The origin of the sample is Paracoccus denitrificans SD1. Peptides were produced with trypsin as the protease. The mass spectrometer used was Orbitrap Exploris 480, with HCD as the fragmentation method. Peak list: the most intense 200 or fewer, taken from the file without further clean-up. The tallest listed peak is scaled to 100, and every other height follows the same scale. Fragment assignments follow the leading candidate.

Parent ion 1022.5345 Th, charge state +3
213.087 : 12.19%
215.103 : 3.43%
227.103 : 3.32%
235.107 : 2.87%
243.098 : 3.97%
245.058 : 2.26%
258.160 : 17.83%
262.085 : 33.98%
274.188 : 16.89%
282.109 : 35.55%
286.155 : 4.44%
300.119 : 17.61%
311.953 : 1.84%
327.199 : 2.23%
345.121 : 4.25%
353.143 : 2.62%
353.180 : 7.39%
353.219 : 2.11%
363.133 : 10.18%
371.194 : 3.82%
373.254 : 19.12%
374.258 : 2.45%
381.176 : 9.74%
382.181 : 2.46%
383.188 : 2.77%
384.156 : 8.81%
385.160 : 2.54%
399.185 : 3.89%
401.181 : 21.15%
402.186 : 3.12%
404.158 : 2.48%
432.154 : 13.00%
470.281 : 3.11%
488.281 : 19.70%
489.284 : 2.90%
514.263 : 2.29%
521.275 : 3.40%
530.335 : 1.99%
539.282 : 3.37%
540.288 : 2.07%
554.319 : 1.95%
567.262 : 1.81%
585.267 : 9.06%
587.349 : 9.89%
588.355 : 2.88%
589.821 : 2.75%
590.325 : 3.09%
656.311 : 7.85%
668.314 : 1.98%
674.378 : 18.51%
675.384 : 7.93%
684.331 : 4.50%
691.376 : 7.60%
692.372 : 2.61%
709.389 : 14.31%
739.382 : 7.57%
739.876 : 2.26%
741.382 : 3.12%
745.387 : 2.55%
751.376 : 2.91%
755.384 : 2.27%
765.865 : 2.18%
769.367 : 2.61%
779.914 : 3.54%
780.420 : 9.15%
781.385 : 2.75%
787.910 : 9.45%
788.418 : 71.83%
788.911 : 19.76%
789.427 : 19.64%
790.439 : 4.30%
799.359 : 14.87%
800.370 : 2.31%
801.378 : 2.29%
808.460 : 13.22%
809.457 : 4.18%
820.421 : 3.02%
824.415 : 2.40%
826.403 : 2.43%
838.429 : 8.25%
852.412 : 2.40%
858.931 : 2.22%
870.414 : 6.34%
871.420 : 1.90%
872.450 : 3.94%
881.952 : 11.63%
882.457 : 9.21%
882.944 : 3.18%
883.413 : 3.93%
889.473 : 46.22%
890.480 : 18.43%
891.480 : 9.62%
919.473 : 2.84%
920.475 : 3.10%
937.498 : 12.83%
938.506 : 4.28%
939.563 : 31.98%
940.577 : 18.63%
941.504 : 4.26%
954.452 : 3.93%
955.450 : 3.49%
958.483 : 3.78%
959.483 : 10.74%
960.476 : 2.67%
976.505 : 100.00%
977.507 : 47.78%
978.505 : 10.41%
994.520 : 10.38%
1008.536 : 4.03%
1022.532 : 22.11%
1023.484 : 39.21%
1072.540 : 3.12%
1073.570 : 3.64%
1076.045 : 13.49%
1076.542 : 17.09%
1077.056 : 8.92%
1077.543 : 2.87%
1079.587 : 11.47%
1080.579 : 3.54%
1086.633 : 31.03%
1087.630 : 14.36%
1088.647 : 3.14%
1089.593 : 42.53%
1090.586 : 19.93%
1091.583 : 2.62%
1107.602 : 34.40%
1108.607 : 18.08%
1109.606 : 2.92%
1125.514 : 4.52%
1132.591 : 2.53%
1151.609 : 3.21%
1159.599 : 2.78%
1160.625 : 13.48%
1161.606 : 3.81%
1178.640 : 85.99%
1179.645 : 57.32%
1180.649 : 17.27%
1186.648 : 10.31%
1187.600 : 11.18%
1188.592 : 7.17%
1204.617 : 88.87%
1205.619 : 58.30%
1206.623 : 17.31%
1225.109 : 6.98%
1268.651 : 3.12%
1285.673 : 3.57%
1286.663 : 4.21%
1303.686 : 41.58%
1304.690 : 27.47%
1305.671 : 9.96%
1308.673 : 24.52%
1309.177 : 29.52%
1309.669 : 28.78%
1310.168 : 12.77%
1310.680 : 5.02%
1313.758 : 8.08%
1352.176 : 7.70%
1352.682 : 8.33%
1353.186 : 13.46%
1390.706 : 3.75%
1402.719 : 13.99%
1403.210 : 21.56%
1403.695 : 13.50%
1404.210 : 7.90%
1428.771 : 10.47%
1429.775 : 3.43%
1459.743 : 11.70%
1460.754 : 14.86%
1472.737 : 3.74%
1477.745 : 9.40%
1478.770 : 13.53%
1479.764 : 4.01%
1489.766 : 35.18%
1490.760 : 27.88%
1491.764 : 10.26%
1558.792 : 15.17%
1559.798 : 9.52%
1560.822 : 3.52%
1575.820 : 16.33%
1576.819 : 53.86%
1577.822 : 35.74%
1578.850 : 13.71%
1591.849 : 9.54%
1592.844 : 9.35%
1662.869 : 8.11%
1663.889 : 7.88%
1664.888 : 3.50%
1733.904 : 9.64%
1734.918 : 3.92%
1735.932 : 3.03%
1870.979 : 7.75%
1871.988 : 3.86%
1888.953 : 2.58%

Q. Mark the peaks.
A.
int(PD)	213.087
int(VD)	215.103
int(VW-CO)	258.160
y2	274.188
int(PDS-H2O)	282.109
int(VW)	286.155
int(PDS)	300.119
b4	327.199
int(EGLA)	371.194
y3	373.254
y3 13C	374.258
int(PDSV)	399.185
int(WVD)	401.181
int(WVD) 13C	402.186
y4	488.281
y4 13C	489.284
int(WVDL)	514.263
b6-H2O	521.275
b6	539.282
b6 13C	540.288
int(PDSVW)	585.267
y5	587.349
y5 13C	588.355
y6	674.378
y6 13C	675.384
int(PDSVWV)	684.331
b8-H2O	691.376
b8	709.389
y13++	745.387
y7	788.418
y7 13C	789.427
b9	808.460
b9 13C	809.457
y15++	838.429
y8-NH3	872.450
y8	889.473
y8 13C	890.480
y8 13C2	891.480
b10-H2O	919.473
b10-H2O 13C	920.475
b10	937.498
b10 13C	938.506
y9-H2O	958.483
y9-NH3	959.483
y9	976.505
y9 13C	977.507
y9 13C2	978.505
b11	994.520
p+++	1022.532
y10	1089.593
b12	1107.602
b12 13C	1108.607
b12 13C2	1109.606
b13-H2O	1160.625
b13	1178.640
b13 13C	1179.645
b13 13C2	1180.649
y11-NH3	1187.600
y11	1204.617
y11 13C	1205.619
y11 13C2	1206.623
y12-H2O	1285.673
y12-NH3	1286.663
y12	1303.686
y12 13C	1304.690
b15	1390.706
b16-H2O	1459.743
b16-H2O 13C	1460.754
y13-NH3	1472.737
b16	1477.745
y13	1489.766
y13 13C	1490.760
y13 13C2	1491.764
b17-H2O	1558.792
b17-H2O 13C	1559.798
b17	1576.819
b17 13C	1577.822

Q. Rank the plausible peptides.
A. VGLGPDGLVEGLAPDSVWVDLSTNSVDVVR
Confidence: confident, 99%
Competing matches: n/a